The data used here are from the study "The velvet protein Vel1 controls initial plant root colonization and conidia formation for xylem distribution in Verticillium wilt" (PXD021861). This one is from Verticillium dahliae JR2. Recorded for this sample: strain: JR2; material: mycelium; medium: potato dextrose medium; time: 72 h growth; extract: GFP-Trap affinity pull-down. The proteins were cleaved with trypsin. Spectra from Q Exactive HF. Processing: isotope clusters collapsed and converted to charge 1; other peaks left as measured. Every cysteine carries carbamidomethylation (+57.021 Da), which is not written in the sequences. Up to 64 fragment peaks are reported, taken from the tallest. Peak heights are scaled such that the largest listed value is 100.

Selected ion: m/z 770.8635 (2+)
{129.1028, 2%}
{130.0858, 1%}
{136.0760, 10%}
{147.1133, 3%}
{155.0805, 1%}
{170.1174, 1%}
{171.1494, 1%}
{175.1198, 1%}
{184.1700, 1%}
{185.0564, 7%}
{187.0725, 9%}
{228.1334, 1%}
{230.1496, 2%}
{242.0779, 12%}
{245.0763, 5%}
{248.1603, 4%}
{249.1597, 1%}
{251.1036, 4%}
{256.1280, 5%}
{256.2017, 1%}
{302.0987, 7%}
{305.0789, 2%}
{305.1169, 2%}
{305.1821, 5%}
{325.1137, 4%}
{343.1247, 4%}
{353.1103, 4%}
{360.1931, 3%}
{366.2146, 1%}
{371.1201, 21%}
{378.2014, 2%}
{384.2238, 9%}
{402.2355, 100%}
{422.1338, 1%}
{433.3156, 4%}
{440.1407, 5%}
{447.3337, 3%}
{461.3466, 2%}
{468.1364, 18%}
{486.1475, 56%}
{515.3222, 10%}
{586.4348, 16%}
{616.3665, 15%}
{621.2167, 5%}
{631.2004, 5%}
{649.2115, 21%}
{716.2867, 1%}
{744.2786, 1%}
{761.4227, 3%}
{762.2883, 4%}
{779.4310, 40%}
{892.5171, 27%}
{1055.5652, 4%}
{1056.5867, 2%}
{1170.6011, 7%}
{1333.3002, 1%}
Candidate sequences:
1) SN(-17.03)GEDYLYTLPGTK - 0.75
Observed mass: 1539.712 Da
Marked peaks:
- 402.2355: y4
- 486.1475: b5
- 779.4310: y7
- 892.5171: y8
- 649.2115: b6
- 371.1201: b4
- 468.1364: b5-H2O
- 616.3665: y6
- 242.0779: b3
- 515.3222: y5
- 136.0760: immonium Y
- 384.2238: y4-H2O
- 187.0725: int. GE
- 185.0564: b2
- 1170.6011: y10
- 302.0987: int. GED
- 245.0763: int. ED
- 256.1280: int. PGT
- 621.2167: a6
- 305.1821: y3
- 631.2004: b6-H2O
- 762.2883: b7
- 343.1247: a4
- 248.1603: y2
- 353.1103: b4-H2O
- 360.1931: int. LYT-H2O
- 147.1133: y1
- 761.4227: y7-H2O
- 129.1028: y1-H2O
- 230.1496: y2-H2O
- 378.2014: int. LYT
- 130.0858: y1-NH3
- 155.0805: int. PG
- 744.2786: b7-H2O